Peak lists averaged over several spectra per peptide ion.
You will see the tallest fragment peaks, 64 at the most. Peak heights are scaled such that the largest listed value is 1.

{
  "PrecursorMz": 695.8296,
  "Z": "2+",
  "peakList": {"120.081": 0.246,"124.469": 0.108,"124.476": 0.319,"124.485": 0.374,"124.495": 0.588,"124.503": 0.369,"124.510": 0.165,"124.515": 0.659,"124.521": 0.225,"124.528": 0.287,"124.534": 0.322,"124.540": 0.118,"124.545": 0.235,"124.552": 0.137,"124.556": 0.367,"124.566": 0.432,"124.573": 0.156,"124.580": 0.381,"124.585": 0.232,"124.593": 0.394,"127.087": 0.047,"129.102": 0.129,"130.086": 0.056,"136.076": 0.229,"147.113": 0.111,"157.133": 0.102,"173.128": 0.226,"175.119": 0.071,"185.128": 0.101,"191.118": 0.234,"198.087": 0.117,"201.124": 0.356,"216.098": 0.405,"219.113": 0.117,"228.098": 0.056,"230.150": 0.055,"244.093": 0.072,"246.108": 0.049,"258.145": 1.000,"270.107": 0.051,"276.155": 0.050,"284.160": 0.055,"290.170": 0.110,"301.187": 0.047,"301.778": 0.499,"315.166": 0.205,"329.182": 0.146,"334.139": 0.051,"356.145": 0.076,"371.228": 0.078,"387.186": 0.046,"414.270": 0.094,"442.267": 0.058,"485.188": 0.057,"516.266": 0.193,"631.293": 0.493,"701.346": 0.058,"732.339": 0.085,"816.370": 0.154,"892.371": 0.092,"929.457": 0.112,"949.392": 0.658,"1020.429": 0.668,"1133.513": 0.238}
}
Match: SGILAGC[Carbamidomethyl]TPEEEK
Confidence: 0.99
Bonds covered: 8 of 12
Taxon: Escherichia coli
Order not fixed by the main ion series: S1-I3, P9-E11
Labelled peaks: y1-H2O+ 129.102, y1-NH3+ 130.086, y1+ 147.113, a3+ 230.150, b3+ 258.145, y2+ 276.155, int PEE 356.145, b4+ 371.228, y3-H2O+ 387.186, a5+ 414.270, b5+ 442.267, int PEEE 485.188, y5+ 631.293, y6+ 732.339, y7+ 892.371, y8+ 949.392, y9+ 1020.429, y10+ 1133.513

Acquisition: The biological material was derived from Escherichia coli. Fragmentation used: HCD.